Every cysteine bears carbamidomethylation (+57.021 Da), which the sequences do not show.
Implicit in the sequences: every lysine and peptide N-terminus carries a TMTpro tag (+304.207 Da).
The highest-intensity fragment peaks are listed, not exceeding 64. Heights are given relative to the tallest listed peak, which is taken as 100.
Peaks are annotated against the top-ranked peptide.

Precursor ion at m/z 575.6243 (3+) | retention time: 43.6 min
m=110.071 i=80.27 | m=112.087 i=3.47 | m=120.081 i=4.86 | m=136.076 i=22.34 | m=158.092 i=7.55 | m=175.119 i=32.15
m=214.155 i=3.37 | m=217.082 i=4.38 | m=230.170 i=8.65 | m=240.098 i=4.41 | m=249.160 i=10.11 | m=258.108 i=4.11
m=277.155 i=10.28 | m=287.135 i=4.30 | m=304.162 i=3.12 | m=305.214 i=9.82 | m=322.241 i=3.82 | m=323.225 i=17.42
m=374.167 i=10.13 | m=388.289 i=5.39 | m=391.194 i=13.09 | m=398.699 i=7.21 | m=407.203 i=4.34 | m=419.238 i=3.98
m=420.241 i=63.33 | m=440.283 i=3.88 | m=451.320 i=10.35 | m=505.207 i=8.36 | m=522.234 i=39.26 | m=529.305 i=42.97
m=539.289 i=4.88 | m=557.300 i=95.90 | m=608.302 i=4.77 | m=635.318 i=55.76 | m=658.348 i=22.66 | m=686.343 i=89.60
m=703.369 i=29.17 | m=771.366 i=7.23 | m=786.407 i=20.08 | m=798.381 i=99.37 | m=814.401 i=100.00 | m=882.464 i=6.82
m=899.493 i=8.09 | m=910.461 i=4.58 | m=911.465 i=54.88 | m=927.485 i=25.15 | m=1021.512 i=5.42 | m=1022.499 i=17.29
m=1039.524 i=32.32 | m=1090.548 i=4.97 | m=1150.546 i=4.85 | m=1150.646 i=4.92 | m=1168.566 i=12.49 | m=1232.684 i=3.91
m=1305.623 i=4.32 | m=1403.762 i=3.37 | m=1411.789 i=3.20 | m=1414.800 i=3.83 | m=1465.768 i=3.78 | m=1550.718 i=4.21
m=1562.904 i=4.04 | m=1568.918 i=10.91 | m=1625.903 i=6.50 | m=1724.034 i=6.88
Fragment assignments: 110.071 Imm-H; 112.087 Imm-R-NH3; 136.076 Imm-Y; 158.092 y1-NH3; 175.119 y1; 217.082 int. SE; 240.098 int. EQ-H2O; 249.160 int. LY-CO; 258.108 int. EQ; 277.155 int. LY; 287.135 y2-NH3; 304.162 y2; 305.214 cleaved tag; 374.167 y3-NH3; 391.194 y3; 398.699 b4-H2O^2; 420.241 b1; 505.207 y4-NH3; 522.234 y4; 529.305 a2; 539.289 b2-H2O; 557.300 b2; 635.318 y5; 658.348 a3; 686.343 b3; 786.407 a4; 798.381 y6; 814.401 b4; 899.493 a5; 910.461 b5-NH3; 911.465 y7; 927.485 b5; 1021.512 y8-H2O; 1022.499 y8-NH3; 1039.524 y8; 1090.548 b6; 1150.546 y9-H2O; 1168.566 y9; 1305.623 y10
Match: DHEQLYIMSER
Confidence: firm
Other contenders: none
Chemical formula: C68[13C]7H118N18[15N]2O24S
Calculated mass: 1723.8524 Da
Precursor error: -0.8 ppm
Share of listed intensity explained: 86%
Cleavages seen: 10 of 10
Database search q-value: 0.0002
Source protein: Plexin-A4 (Plxna4, D3ZES7)
Residues: 489-499
Taxon: Rattus norvegicus
Observed mass: 1723.851 Da

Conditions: The sample analysed here came from Rattus norvegicus. Recorded for this sample: material: hippocampus; time: young adult (8 weeks old at start); tmt mix: ethanol gavage and water gavage rats; fraction: 14. The protease here was trypsin. The instrument in this experiment was Q Exactive HF.